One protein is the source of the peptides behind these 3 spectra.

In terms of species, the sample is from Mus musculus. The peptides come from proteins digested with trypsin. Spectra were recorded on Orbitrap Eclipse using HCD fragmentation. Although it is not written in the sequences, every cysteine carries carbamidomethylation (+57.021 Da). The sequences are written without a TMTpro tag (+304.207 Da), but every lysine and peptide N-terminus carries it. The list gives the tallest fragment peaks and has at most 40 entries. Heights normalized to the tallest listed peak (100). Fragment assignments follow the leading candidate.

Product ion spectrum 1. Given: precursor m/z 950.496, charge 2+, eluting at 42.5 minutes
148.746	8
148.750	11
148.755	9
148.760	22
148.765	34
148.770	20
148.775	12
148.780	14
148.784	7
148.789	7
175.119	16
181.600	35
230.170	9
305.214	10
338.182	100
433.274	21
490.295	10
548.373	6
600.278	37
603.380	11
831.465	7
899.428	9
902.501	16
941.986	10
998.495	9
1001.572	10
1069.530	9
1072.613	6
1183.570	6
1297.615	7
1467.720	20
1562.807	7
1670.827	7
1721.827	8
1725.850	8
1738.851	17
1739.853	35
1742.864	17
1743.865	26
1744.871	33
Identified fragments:
175.119 y1
305.214 cleaved tag
338.182 y2
433.274 b1
490.295 b2
600.278 y4
603.380 b3
831.465 b5
899.428 y7
902.501 b6
941.986 precursor-NH3 2+
998.495 y8
1001.572 b7
1069.530 y9
1072.613 b8
1183.570 y10
1297.615 y11
1467.720 y13
1562.807 b12
Peptide: QGLNNAVALDFDYR
Confidence: 0.99

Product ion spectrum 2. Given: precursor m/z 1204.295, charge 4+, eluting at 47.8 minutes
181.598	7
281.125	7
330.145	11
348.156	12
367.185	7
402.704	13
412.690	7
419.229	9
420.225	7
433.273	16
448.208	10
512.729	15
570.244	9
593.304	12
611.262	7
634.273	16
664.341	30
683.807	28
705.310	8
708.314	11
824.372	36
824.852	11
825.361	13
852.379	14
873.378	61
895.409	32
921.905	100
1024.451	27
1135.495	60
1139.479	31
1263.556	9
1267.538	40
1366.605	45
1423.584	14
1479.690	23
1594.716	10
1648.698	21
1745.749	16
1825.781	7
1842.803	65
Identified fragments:
330.145 internal PSY-H2O
348.156 internal PSY
420.225 internal PPPQ
433.273 b1
593.304 b2
611.262 internal PPQCQ
634.273 y5
664.341 b3
705.310 y6
708.314 internal PPPQCQ
824.372 b4
824.852 y14 2+
825.361 y14 2+ M+1
852.379 y7
873.378 y15 2+
895.409 b5
921.905 y16 2+
1024.451 b6
1135.495 y10
1139.479 b7
1263.556 y11
1267.538 b8
1366.605 b9
1423.584 y12
1479.690 b10
1594.716 b11
1648.698 y14
1745.749 y15
1825.781 y16-NH3
1842.803 y16
Peptide: QCACAEDQVLDTDGVTCLANPSYVPPPQCQPGEFACANNR
Confidence: 0.99

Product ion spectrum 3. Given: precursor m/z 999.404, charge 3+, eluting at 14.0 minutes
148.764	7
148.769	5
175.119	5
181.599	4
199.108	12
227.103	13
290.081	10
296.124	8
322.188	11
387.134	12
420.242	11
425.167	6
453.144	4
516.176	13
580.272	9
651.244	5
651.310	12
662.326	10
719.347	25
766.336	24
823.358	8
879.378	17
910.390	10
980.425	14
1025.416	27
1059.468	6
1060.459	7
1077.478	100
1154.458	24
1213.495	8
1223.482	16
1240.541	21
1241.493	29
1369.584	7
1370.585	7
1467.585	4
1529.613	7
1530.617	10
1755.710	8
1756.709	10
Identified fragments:
175.119 y1
199.108 internal PT
227.103 internal PE
290.081 internal EC
322.188 y2
387.134 internal PEC
420.242 b1
453.144 internal CEY
516.176 internal PECE
580.272 b2
651.310 b3
662.326 y5
719.347 y6
766.336 b4
823.358 b5
879.378 y7
910.390 b6
980.425 y8
1025.416 b7
1059.468 y9-H2O
1060.459 y9-NH3
1077.478 y9
1154.458 b8
1213.495 a9
1223.482 b9-H2O
1240.541 y10
1241.493 b9
1369.584 y11
1370.585 y11 M+1
1467.585 b11
1529.613 y12
1530.617 y12 M+1
1755.710 y14
1756.709 y14 M+1
Peptide: DCADGSDESPECEYPTCGPNEFR
Confidence: 0.99

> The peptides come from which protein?
Prolow-density lipoprotein receptor-related protein 1 (Lrp1, Q91ZX7).